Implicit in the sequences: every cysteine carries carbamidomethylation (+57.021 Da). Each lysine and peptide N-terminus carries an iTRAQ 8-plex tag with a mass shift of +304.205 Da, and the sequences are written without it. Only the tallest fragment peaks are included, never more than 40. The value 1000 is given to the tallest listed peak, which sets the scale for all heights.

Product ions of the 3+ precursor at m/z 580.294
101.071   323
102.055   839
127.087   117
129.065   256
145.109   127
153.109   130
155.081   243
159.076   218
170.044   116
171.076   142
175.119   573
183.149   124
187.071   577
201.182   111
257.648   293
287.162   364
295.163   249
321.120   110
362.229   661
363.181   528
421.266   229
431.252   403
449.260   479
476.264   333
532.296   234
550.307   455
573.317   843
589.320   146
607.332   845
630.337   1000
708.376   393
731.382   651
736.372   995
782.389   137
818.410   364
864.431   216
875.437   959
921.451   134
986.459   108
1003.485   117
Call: GSTGEQGSTGPLGMR
Confidence: 0.99
Also possible: n/a
Modified residues: only the fixed ones
Theoretical neutral mass: 1737.8623 Da
Matched intensity: 88%
Backbone bonds with an ion: 13 of 14
Protein match: Collagen type I alpha 2 (COLlA2, E2IPR2)
Species: Ctenopharyngodon idella
Measured neutral mass: 1737.860 Da
Stretches of unproven order: G13-M14
Peaks accounted for:
y1: 175.12
y3: 363.18
y4: 476.26
y5: 573.32
y5++: 287.16
y6: 630.34
y7: 731.38
y8: 818.41
y9: 875.44
y10: 1003.49
b1: 362.23
b2: 449.26
b3: 550.31
b4: 607.33
b5: 736.37
b6: 864.43
b7: 921.45
y10-NH3: 986.46
b2-H2O: 431.25
b3-H2O: 532.30
b4-H2O: 589.32
a2: 421.27
a5: 708.38
internal-GP-CO: 127.09
internal-GP: 155.08
internal-TG: 159.08
internal-GE: 187.07
Q immonium: 101.07
E immonium: 102.06

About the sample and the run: The proteins underwent trypsin digestion. The mass spectrometer used for acquisition was Q Exactive.